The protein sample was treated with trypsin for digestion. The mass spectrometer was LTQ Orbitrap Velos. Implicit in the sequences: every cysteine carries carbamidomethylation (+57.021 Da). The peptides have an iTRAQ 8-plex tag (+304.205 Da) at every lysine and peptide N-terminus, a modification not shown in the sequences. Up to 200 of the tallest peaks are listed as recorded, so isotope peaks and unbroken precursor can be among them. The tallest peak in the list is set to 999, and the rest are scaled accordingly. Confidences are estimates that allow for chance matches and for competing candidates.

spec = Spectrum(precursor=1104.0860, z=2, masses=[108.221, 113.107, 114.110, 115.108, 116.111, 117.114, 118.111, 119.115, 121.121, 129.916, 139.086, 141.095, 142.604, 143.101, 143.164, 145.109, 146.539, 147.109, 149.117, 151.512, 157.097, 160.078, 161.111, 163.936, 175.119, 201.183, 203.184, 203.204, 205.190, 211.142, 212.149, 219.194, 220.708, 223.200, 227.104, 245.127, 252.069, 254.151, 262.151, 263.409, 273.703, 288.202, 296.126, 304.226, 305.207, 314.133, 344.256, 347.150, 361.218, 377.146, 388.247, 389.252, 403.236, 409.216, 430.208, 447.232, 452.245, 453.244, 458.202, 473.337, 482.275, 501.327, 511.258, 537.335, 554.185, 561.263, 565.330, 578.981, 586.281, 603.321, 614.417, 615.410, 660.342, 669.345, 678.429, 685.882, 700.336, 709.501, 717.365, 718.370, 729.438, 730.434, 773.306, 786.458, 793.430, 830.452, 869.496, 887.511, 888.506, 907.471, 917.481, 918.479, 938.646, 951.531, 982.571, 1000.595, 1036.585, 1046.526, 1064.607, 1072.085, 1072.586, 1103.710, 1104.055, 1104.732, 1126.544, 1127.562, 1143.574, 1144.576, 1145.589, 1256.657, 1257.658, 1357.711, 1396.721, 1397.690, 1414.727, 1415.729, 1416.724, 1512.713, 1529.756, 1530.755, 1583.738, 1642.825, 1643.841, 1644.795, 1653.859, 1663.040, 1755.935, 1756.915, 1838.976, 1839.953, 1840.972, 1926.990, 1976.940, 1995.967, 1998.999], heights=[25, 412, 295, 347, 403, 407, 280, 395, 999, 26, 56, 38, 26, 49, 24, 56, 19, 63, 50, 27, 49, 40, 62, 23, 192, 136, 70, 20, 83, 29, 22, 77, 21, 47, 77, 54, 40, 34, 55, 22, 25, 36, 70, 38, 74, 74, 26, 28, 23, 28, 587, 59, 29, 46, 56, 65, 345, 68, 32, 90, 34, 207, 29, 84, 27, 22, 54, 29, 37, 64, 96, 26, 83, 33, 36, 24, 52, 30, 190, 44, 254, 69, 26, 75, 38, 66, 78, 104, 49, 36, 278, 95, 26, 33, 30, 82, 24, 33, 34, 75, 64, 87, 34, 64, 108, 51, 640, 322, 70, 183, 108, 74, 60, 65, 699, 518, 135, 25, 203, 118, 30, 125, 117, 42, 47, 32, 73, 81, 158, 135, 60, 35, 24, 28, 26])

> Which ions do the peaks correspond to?
175.12 y1; 262.15 y2; 447.23 y4; 603.32 y6; 660.34 y7; 717.37 y8; 830.45 y9; 917.48 y10; 1046.53 y11; 1143.57 y12; 1256.66 y13; 1357.71 y14; 1414.73 y15; 1529.76 y16; 1642.83 y17; 1755.94 y18; 452.25 b1; 565.33 b2; 1064.61 b7; 245.13 y2-NH3; 430.21 y4-NH3; 700.34 y8-NH3; 1126.54 y12-NH3; 1396.72 y15-H2O; 1397.69 y15-NH3; 1512.71 y16-NH3; 614.42 b3-CH4SO; 887.51 b6-CH4SO; 1000.60 b7-CH4SO; 537.34 a2; 1072.09 parent-CH4SO²⁺; 157.10 internal-GV; 211.14 internal-LP; 227.10 internal-PQ(deam); 296.13 internal-PQ(deam)S-H2O; 314.13 internal-PQ(deam)S; 113.11 tag reporter; 114.11 tag reporter; 115.11 tag reporter; 116.11 tag reporter; 117.11 tag reporter; 118.11 tag reporter; 119.12 tag reporter; 121.12 tag reporter; 453.24 b1 iso1; 718.37 y8 iso1; 918.48 y10 iso1; 1072.59 parent-CH4SO²⁺ iso1; 1144.58 y12 iso1; 1145.59 y12 iso2; 1257.66 y13 iso1; 1415.73 y15 iso1; 1416.72 y15 iso2; 1530.76 y16 iso1; 1643.84 y17 iso1

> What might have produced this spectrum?
M(ox)LLDGTLPQ(deam)SIGGGVGQSR - 0.99